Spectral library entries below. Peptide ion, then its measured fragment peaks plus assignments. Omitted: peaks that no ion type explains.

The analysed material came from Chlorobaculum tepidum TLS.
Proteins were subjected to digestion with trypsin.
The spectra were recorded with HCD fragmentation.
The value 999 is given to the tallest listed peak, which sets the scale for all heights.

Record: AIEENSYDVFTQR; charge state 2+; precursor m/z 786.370
m/z=185.128, rel_int=580, ann=b2
m/z=231.097, rel_int=174, ann=internal EE-28
m/z=241.082, rel_int=269, ann=internal EE-18
m/z=259.092, rel_int=243, ann=internal EE
m/z=286.151, rel_int=113, ann=y2-17
m/z=303.177, rel_int=110, ann=y2
m/z=314.171, rel_int=154, ann=b3
m/z=387.199, rel_int=114, ann=y3-17
m/z=404.225, rel_int=440, ann=y3
m/z=551.294, rel_int=707, ann=y4
m/z=650.362, rel_int=984, ann=y5
m/z=765.388, rel_int=950, ann=y6
m/z=928.452, rel_int=747, ann=y7
m/z=1015.483, rel_int=847, ann=y8
m/z=1112.509, rel_int=168, ann=y9-17
m/z=1129.527, rel_int=999, ann=y9
m/z=1241.542, rel_int=126, ann=y10-17
m/z=1258.569, rel_int=582, ann=y10
m/z=1369.604, rel_int=110, ann=y11-18
m/z=1387.612, rel_int=616, ann=y11
Estimated confidence: very high